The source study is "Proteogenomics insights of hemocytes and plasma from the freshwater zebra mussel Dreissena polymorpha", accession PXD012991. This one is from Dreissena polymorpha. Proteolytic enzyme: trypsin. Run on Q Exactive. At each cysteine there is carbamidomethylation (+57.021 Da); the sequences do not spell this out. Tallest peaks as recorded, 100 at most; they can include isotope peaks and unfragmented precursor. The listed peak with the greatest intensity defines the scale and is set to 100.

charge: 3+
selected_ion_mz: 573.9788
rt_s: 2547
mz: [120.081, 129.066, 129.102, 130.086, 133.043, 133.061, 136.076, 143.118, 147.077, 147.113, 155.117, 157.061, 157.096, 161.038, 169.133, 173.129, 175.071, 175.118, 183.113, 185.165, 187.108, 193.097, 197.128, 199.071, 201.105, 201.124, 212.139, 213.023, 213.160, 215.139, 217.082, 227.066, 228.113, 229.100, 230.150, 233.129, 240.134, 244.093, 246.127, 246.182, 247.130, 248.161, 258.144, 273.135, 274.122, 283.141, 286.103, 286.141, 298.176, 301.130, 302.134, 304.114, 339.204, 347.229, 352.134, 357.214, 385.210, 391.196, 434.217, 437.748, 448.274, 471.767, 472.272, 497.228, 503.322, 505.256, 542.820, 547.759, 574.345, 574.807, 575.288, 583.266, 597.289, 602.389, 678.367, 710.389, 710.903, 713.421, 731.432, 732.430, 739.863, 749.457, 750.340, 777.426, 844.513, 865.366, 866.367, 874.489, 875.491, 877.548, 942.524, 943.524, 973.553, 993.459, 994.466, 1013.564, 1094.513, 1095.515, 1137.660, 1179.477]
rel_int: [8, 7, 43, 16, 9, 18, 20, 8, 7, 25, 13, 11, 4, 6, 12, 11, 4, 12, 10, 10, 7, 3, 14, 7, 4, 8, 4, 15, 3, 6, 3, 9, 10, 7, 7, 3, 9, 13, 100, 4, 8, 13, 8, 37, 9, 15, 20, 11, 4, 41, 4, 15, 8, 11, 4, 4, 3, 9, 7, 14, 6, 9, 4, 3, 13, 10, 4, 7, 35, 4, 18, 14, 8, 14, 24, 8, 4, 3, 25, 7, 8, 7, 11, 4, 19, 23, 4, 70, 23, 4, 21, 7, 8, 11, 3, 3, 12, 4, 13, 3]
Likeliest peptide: HYPGQPYKINYLVK
Estimated confidence: very likely
Share of listed intensity explained: 19%; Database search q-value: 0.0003; Protein: Uncharacterized protein (DPMN_118122, A0A9D4JN80); Position in protein: 3799-3812; Protein's organism: Dreissena polymorpha; Precursor neutral mass: 1718.915 Da; Residues the ladder does not order: H1-Y2, P3-Q5, P6-Y7, I9-L12
Assigned peaks:
147.113	y1
246.182	y2
749.457	y6
877.548	y7
1137.660	y9
301.130	b2
583.266	b5
129.102	y1-18
130.086	y1-17
273.135	a2
136.076	imm. Y
302.134	b2 M+1